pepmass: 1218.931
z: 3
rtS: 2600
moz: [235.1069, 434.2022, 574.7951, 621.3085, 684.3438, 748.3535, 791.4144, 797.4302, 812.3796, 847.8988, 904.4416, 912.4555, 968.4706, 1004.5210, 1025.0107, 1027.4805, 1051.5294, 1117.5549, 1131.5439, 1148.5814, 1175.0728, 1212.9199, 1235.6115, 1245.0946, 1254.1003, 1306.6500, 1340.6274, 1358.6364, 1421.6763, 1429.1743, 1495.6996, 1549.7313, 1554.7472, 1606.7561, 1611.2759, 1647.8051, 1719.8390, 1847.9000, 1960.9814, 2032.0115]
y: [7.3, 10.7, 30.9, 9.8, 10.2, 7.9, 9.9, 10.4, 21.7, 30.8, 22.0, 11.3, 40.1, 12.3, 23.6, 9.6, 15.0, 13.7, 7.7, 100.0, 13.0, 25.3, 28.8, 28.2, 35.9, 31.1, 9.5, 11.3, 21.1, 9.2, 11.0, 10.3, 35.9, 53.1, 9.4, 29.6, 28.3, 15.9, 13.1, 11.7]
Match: AYAQIHLDDMTVHQALQLGQDASPPYGIFNGQR
Estimated probability: 0.99
Calculated monoisotopic mass: 3653.7685 Da
Cleavages seen: 22 of 32
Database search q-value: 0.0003
Residues the ladder does not order: A1-Y2, A3-Q4, M10-V12, P25-Y26, G27-I28, F29-R33
Fragment matches:
mz,ion
621.3085,y5
791.4144,y7
1051.5294,y9
1148.5814,y10
574.7951,y10++
1235.6115,y11
1306.6500,y12
1421.6763,y13
1549.7313,y14
1606.7561,y15
1719.8390,y16
1847.9000,y17
1960.9814,y18
2032.0115,y19
1554.7472,y28++
1611.2759,y29++
235.1069,b2
434.2022,b4
684.3438,b6
797.4302,b7
912.4555,b8
1027.4805,b9
1358.6364,b12
1495.6996,b13
748.3535,b13++
812.3796,b14++
847.8988,b15++
904.4416,b16++
968.4706,b17++
1025.0107,b18++
1117.5549,b20++
1175.0728,b21++
1254.1003,b23++
1340.6274,b12-H2O
1245.0946,b23-H2O++
1212.9199,precursor-H2O+++

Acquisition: The analysed material came from Arabidopsis thaliana. Proteolysis: trypsin.